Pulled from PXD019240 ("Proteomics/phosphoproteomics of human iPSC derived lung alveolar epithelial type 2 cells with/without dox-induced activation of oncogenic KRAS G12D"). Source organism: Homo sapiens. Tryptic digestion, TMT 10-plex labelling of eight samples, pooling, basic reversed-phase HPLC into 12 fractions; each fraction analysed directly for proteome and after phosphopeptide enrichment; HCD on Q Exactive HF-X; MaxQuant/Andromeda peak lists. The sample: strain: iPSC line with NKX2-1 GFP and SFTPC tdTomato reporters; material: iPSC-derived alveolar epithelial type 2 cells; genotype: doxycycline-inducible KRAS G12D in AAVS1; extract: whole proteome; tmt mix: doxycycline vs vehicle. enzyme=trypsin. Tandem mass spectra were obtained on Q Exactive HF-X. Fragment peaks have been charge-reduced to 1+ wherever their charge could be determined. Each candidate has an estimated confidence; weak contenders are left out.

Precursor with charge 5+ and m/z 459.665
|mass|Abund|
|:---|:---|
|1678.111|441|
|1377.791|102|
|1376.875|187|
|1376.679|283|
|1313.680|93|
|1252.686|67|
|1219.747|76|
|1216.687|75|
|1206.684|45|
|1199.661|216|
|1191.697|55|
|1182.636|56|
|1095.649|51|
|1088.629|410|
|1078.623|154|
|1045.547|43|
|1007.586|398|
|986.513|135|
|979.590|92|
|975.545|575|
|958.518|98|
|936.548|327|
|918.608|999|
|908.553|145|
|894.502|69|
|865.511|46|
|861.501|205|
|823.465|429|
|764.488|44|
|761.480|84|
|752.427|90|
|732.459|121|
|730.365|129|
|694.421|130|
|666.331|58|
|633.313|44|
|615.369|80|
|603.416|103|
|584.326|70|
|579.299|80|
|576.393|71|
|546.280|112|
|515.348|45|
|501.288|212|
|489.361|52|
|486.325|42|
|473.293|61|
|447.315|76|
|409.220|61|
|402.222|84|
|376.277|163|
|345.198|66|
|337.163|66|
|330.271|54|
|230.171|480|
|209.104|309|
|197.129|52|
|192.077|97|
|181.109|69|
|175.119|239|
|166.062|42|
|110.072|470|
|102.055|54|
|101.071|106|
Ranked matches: {"AHQK[+229.1629]ELAAQLNEEAK[+229.1629]R": "secure"}
Modified residues: a TMT 6/10/11-plex tag on K4 and a TMT 6/10/11-plex tag on K15 | Elemental formula: C93[13C]8H170N28[15N]2O30 | Monoisotopic mass: 2293.2908 Da | Matched intensity: 56% | Observed mass: 2293.289 Da | Residues whose order the peaks leave open: A1-H2, A14-K15
Explained peaks: 175.119 -> y1; 603.416 -> y3; 732.459 -> y4; 861.501 -> y5; 975.545 -> y6; 1088.629 -> y7; 1216.687 -> y8; 209.104 -> b2; 337.163 -> b3; 694.421 -> b4; 823.465 -> b5; 936.548 -> b6; 1007.586 -> b7; 1078.623 -> b8; 1206.684 -> b9; 515.348 -> y2-NH3; 958.518 -> y6-NH3; 1199.661 -> y8-NH3; 181.109 -> a2; 908.553 -> a6; 979.590 -> a7; 486.325 -> int(QK[+229.1629]); 615.369 -> int(QK[+229.1629]E); 752.427 -> int(HQK[+229.1629]E); 101.071 -> Imm-Q; 102.055 -> Imm-E; 110.072 -> Imm-H; 230.171 -> whole tag